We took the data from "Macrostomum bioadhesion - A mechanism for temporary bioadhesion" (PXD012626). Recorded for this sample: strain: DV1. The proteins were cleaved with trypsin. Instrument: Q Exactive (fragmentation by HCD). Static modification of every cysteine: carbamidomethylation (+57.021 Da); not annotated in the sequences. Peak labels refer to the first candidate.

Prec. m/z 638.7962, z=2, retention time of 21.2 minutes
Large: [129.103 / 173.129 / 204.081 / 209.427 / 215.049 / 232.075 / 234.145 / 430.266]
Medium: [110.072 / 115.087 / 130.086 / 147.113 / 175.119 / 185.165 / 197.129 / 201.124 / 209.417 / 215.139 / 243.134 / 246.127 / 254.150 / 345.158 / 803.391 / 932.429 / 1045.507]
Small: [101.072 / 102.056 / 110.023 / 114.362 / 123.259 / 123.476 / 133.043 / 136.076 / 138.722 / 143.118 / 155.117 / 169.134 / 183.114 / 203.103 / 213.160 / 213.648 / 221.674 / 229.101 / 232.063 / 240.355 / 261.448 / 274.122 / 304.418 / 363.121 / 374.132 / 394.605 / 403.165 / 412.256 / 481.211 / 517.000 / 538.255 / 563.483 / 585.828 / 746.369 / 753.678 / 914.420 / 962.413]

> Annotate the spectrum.
y_4 430.266, b_2 232.075, y_1-H2O 129.103, y_2 234.145, a_2 204.081, y_8 803.391, y_9 932.429, b_3 345.158, y_10 1045.507, y_1-NH3 130.086, y_1 147.113, y_4-H2O 412.256, imm(E) 102.056, y_7 746.369, CLE internal 403.165, imm(C(cam)) 133.043, GNSD internal 374.132, y_9-H2O 914.420

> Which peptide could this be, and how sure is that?
ACLEGNSDPVSK
ID confidence: firm, 99%
Close rivals: none close